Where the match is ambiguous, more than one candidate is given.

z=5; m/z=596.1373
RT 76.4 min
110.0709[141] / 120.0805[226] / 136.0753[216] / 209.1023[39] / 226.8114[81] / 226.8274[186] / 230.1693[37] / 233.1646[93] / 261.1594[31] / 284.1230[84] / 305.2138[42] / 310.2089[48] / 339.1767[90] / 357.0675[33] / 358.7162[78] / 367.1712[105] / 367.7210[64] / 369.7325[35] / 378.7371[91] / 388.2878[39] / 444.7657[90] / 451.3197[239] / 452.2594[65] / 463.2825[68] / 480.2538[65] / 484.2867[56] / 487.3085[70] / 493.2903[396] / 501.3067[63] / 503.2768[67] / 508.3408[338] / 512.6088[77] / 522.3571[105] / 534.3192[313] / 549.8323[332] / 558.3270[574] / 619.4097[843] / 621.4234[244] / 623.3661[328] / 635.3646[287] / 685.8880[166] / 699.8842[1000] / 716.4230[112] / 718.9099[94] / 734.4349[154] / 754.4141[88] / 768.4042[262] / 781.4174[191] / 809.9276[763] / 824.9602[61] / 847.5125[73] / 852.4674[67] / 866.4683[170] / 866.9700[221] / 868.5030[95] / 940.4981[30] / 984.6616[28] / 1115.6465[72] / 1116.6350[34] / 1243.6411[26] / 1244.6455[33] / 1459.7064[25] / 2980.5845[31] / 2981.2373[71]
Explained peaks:
| m/z | ion |
|---|---|
| 110.0709 | immonium H |
| 120.0805 | immonium F |
| 136.0753 | immonium Y |
| 209.1023 | int AH |
| 233.1646 | int LF-28 |
| 261.1594 | int LF |
| 284.1230 | int PGE |
| 305.2138 | intact tag |
| 310.2089 | y3^2 |
| 367.1712 | int GTAH |
| 378.7371 | y4^2 |
| 444.7657 | b5^2 |
| 451.3197 | y1 |
| 484.2867 | y7-18^2 |
| 493.2903 | y7^2 |
| 501.3067 | b6^2 |
| 522.3571 | y2 |
| 549.8323 | y8^2 |
| 558.3270 | b7^2 |
| 619.4097 | y3 |
| 623.3661 | y9^2 |
| 635.3646 | b9^2 |
| 699.8842 | b10^2 |
| 781.4174 | b11^2 |
| 809.9276 | b12^2 |
| 866.4683 | b13^2 |
| 866.9700 | b13^2 iso1 |
| 1115.6465 | b7 |
Shortlist:
  (tmtpro)-ALRDQLNPGEYGLFLGTAHPAK(tmtpro) [99%]
Calculated mass: 2975.6478 Da | Precursor mass error: +0.8 ppm | Explained intensity: 67% | Order not fixed by the main ion series: A1-Q5, P8-G9, G16-A18

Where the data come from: Digestion protease: trypsin. Spectra were acquired on Orbitrap Fusion Lumos.